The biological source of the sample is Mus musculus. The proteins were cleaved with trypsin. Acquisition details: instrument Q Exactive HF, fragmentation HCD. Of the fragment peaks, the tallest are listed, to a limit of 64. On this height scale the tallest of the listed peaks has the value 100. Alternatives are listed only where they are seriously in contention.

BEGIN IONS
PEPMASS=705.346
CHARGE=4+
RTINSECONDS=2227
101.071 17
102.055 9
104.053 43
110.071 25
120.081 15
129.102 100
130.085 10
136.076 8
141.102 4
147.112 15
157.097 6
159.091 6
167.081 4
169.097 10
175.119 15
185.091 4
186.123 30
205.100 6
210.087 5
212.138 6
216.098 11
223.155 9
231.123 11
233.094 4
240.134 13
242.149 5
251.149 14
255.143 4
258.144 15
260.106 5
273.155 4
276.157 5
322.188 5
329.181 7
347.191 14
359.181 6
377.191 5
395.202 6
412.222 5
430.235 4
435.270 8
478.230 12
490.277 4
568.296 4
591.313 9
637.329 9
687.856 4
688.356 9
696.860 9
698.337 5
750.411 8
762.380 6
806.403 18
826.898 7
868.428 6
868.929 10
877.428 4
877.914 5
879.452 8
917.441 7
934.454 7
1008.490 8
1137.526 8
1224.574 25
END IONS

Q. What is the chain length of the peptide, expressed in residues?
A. Its length is 24 residues.

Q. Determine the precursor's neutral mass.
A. 2817.355 Da. Working: subtract the proton mass 1.00728 from the m/z, then multiply by 4.

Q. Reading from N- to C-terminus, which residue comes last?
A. Residue: lysine (K).

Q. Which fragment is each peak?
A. 129.102 y1-18, 104.053 Imm-M, 110.071 Imm-H, 806.403 y7, 101.071 Imm-Q, 258.144 b2, 147.112 y1, 347.191 y3, 251.149 int HL, 240.134 b2-18, 478.230 y4, 216.098 int QS, 130.085 y1-17, 868.929 b15-18^2+ isotope, 223.155 int HL-28, 696.860 b12^2+, 688.356 b12-17^2+, 591.313 y5, 102.055 a1, 934.454 y8, 826.898 b14^2+, 917.441 y8-17, 329.181 y3-18, 762.380 b13^2+, 205.100 int TM-28, 395.202 b3, 868.428 b15-18^2+, 276.157 y2, 260.106 int MQ, 377.191 b3-18, 242.149 int QL, 877.428 b15^2+, 490.277 b4-18, 233.094 int TM, 687.856 b12-18^2+

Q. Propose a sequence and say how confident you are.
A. EKHLAAENRLTEMETMQSQLMAEK
Posterior probability: 0.99
Likely also present: GKSEEELSDLFR, 2+, precursor 705.35. Ions: 175.119 y1, 186.123 b2, 273.155 b3, 322.188 y2, 435.270 y3, 637.329 y5, 750.411 y6, 879.452 y7, 1008.490 y8, 1224.574 y10